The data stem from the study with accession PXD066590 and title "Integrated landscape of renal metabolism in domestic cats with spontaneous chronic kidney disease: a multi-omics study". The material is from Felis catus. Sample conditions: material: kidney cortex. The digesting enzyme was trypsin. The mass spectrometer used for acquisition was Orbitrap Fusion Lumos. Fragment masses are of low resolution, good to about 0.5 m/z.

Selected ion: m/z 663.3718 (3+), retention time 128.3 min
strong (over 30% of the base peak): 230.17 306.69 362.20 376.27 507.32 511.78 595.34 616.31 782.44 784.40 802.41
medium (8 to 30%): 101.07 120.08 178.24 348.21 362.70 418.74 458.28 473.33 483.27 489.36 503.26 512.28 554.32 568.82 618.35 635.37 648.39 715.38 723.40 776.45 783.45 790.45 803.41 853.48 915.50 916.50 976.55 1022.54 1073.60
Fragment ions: Imm-F = 120.08; y3 2+ = 348.21; y1 = 376.27; y5 2+ = 483.27; b6-H2O 2+ or y6-NH3 2+ = 503.26; y6 2+ = 511.78; y6 = 1022.54
Suggested sequence: [+229.1629]-QFWFQGNRYRK[+229.1629] (0.90)
PTMs: a TMT 6/10/11-plex tag on the N-terminus and a TMT 6/10/11-plex tag on K11 | Elemental formula: C88[13C]8H140N24[15N]2O20 | Theoretical neutral mass: 1987.0946 Da | Backbone bonds with an ion: 4 of 10 | Protein's organism: Felis catus | Precursor neutral mass: 1987.094 Da | Residues the ladder does not order: Q1-Q5, N7-R8, Y9-R10